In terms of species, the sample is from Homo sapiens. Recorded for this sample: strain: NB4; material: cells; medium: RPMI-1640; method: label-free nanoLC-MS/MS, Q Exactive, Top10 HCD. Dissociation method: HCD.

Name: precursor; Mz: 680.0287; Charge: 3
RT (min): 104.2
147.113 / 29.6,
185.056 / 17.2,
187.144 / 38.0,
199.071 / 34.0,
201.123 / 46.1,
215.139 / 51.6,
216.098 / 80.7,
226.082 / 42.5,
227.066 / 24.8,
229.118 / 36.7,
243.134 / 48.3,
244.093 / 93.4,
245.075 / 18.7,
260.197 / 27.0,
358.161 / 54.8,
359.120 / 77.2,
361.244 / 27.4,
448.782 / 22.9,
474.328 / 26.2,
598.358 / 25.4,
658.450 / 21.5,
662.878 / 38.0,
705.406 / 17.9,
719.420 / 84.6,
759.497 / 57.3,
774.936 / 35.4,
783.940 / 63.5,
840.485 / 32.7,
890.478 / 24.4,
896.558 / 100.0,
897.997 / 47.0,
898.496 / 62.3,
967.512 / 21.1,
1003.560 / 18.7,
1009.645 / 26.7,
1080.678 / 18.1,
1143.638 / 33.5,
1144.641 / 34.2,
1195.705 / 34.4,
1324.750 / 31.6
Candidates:
* NEDLELEDAIHTAILTLK - very high, 99%
Mods: none; Calculated mass: 2037.0630 Da; Bonds covered: 15 of 17; Protein: Proteasome subunit alpha type-2 (PSMA2, P25787); Protein positions: 179-196; Species: Homo sapiens
Assigned peaks:
147.113 / 29.6 = y1,
185.056 / 17.2 = ?,
187.144 / 38.0 = internal LT-CO,
199.071 / 34.0 = ?,
201.123 / 46.1 = internal DL-CO,
215.139 / 51.6 = internal LT,
216.098 / 80.7 = a2,
226.082 / 42.5 = b2-H2O,
227.066 / 24.8 = b2-NH3,
229.118 / 36.7 = internal DL,
243.134 / 48.3 = internal LE,
244.093 / 93.4 = b2,
245.075 / 18.7 = internal ED,
260.197 / 27.0 = y2,
358.161 / 54.8 = internal EDL,
359.120 / 77.2 = b3,
361.244 / 27.4 = y3,
448.782 / 22.9 = y8^2,
474.328 / 26.2 = y4,
598.358 / 25.4 = y11^2,
658.450 / 21.5 = y6,
662.878 / 38.0 = y12^2,
705.406 / 17.9 = ?,
719.420 / 84.6 = y13^2,
759.497 / 57.3 = y7,
774.936 / 35.4 = y14-H2O^2,
783.940 / 63.5 = y14^2,
840.485 / 32.7 = y15^2,
890.478 / 24.4 = ?,
896.558 / 100.0 = y8,
897.997 / 47.0 = y16^2,
898.496 / 62.3 = y16^2 iso1,
967.512 / 21.1 = ?,
1003.560 / 18.7 = ?,
1009.645 / 26.7 = y9,
1080.678 / 18.1 = y10,
1143.638 / 33.5 = ?,
1144.641 / 34.2 = ?,
1195.705 / 34.4 = y11,
1324.750 / 31.6 = y12